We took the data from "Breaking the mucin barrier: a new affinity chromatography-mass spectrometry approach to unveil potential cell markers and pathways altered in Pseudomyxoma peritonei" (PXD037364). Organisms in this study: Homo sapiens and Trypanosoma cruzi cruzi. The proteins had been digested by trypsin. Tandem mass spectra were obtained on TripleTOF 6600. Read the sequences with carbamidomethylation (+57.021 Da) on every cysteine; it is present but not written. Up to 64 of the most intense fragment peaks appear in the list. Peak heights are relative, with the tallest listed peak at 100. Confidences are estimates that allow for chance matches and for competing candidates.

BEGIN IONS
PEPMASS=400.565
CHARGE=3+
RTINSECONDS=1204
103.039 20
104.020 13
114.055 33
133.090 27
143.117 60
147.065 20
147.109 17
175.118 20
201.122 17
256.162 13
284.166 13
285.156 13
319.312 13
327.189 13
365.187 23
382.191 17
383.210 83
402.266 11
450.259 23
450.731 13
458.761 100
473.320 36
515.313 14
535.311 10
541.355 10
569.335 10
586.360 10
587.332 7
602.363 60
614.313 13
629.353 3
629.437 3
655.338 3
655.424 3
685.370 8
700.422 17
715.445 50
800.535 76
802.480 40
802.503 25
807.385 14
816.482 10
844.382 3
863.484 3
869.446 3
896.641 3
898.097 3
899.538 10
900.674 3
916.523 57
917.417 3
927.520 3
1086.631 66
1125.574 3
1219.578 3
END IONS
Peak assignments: 175.118 is y(1) | 473.320 is y(4) | 602.363 is y(5) | 715.445 is y(6) | 802.480 is y(7) | 916.523 is y(8) | 458.761 is y(8)²⁺ | 515.313 is y(9)²⁺ | 1086.631 is y(10) | 114.055 is b(1) | 535.311 is y(10)-NH3²⁺ | 256.162 is a(3) | 201.122 is int(SL) | 285.156 is int(GLN)
Leading candidate: (+42.01)-AGLNSLEAVKR
Confidence: near certain, 99%
Other contenders: nothing close
Mods: acetylation on the N-terminus
Elemental formula: C51H90N16O17
Theoretical neutral mass: 1198.6670 Da
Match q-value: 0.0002
Protein: Tropomyosin alpha-4 chain (TPM4, P67936)
Position in protein: 2-12
Species: Homo sapiens
Order not fixed by the main ion series: A8-K10